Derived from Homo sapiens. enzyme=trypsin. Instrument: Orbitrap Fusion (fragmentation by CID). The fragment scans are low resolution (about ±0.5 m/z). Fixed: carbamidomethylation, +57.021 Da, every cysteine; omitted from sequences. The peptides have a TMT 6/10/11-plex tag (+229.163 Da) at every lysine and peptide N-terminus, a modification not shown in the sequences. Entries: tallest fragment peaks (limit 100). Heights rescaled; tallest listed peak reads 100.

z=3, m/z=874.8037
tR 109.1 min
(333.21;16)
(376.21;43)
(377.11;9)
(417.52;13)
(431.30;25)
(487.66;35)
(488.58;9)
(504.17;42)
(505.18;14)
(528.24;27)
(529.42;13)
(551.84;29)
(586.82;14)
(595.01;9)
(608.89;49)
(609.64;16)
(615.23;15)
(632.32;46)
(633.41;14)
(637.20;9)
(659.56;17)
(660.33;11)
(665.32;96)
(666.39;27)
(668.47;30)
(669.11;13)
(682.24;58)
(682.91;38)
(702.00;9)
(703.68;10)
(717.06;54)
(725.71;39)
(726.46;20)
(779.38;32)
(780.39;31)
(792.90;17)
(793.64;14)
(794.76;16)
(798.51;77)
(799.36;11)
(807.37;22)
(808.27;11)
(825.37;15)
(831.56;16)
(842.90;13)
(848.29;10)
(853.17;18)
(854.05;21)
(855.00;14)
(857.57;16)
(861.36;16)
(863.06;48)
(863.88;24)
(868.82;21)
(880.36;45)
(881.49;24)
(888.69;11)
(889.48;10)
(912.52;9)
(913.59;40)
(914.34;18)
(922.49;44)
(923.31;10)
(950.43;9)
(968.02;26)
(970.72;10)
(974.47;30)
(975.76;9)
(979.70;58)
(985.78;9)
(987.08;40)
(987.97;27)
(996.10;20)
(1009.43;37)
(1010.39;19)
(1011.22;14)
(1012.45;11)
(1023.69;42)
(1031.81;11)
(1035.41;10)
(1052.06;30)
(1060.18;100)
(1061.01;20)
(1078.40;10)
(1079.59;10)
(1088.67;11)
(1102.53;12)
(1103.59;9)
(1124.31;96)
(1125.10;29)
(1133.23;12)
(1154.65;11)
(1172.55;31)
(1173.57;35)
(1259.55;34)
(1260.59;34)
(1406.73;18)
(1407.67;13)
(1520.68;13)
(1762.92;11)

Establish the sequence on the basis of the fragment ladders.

A neutral mass of 2621.389 Da follows from the precursor at m/z 874.8037 with charge 3+.

y series, read from the C-terminus, starting from water plus a proton (19.018):
y1 376.21: +357.19 = K(+229.16)
y2 504.17: +127.96 = Q
y3 632.32: +128.15 = Q
y4 779.38: +147.06 = F
y5 880.36: +100.98 = T
y6 1009.43: +129.07 = E
y7 1172.55: +163.12 = Y
y8 1259.55: +87.00 = S
y9 1406.73: +147.18 = F
y10 1520.68: +113.95 = N
Mass difference, last y ion to MH+: 1101.72 = a gap of unknown composition

b ions in order from the N-terminus, measured from a proton (1.007):
b ion 528.24: +527.23 = a gap of unknown composition
b ion 665.32: +137.08 = H
b ion 861.36: +196.04 = tentatively P + V, order unknown
b ion 974.47: +113.11 = L/I
b ion 1102.53: +128.06 = Q

So far the sequence reads [527.23 Da]H[196.04 Da]LQNFSYETFQQK, with masses in place of the unread parts. Mass does not tell L from I, so L stands for either.

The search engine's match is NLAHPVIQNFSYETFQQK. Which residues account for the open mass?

527.23 = [TMT6plex]-NLA (calculated 527.327)
196.04 = PV (calculated 196.121)
Whole peptide: calculated 2621.401 Da, measured 2621.389.

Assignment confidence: 99%
Annotation:
376.21 y(1)+ +K
504.17 y(2)+ +Q
632.32 y(3)+ +Q
779.38 y(4)+ +F
880.36 y(5)+ +T
1009.43 y(6)+ +E
1172.55 y(7)+ +Y
586.82 y(7)++
1259.55 y(8)+ +S
1406.73 y(9)+ +F
703.68 y(9)++
1520.68 y(10)+ +N
825.37 y(11)++ +Q
979.70 y(14)++ +PVI
528.24 b(3)+ +NLA
665.32 b(4)+ +H
333.21 b(4)++
861.36 b(6)+ +PV
431.30 b(6)++
974.47 b(7)+ +I
487.66 b(7)++
1102.53 b(8)+ +Q
551.84 b(8)++
608.89 b(9)++ +N
682.24 b(10)++ +F
725.71 b(11)++ +S
807.37 b(12)++ +Y
922.49 b(14)++ +ET
996.10 b(15)++ +F
1060.18 b(16)++ +Q
1124.31 b(17)++ +Q
798.51 b(12)-H2O++
863.06 b(13)-H2O++
913.59 b(14)-H2O++
987.08 b(15)-H2O++
868.82 prec-H2O+++
377.11 y(1)+ isotope
505.18 y(2)+ isotope
633.41 y(3)+ isotope
666.39 b(4)+ isotope
1010.39 y(6)+ isotope
1103.59 b(8)+ isotope
1407.67 y(9)+ isotope